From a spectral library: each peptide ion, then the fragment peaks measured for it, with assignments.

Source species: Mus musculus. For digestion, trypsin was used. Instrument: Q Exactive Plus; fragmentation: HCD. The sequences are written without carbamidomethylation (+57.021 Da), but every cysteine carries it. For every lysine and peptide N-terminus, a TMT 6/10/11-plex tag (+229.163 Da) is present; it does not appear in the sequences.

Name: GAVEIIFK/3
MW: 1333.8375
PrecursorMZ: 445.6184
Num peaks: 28
102.055 5 imm. E
120.081 27 imm. F
123.080 2
199.180 3
230.169 24 cleaved tag
233.163 3
248.180 6
262.175 3 y2++
287.190 3 b1
330.232 6 a2
331.253 2
358.228 20 b2
375.270 2
376.274 46 y1
429.300 8 a3
457.296 29 b3
522.338 3
523.342 74 y2
542.348 1
558.343 15 a4
579.583 1
579.623 1
585.334 3
586.338 100 b4
636.426 13 y3
653.416 2
671.426 8 a5
699.421 23 b5
Assignment confidence: almost certain

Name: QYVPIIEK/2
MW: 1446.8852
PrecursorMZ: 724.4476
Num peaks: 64
101.071 1 imm. Q
110.071 4
120.081 5
136.075 5 imm. Y
138.054 8
168.065 2
173.149 6
175.118 3
175.156 6
176.159 7
183.148 6 internal PI-CO
186.152 3
188.159 9
204.086 4
211.143 9 internal PI
229.166 2
230.169 100 cleaved tag
247.195 4
248.180 8
313.242 1
324.227 2 internal PII
330.233 17 a1
331.217 10
358.227 54 b1
359.211 15
373.186 1
376.274 48 y1
445.259 5
453.269 2 internal PIIE
473.254 20
487.229 1
489.357 7
493.295 14 a2
505.316 17 y2
521.290 61 b2
562.352 3
570.306 3
592.364 11 a3
603.402 8
618.400 16 y3
620.358 46 b3
671.409 3
689.379 2
715.899 4
717.374 3
731.467 4
828.536 56 y5
830.491 5 b5
845.431 3
927.600 8 y6
942.500 1
943.577 2 b6
958.554 2
959.478 5
960.469 2
975.580 8
1072.612 2 b7
1089.623 2
1090.651 4
1091.671 4
1275.689 1
1289.699 4
1290.724 6
1293.760 4
Assignment confidence: almost certain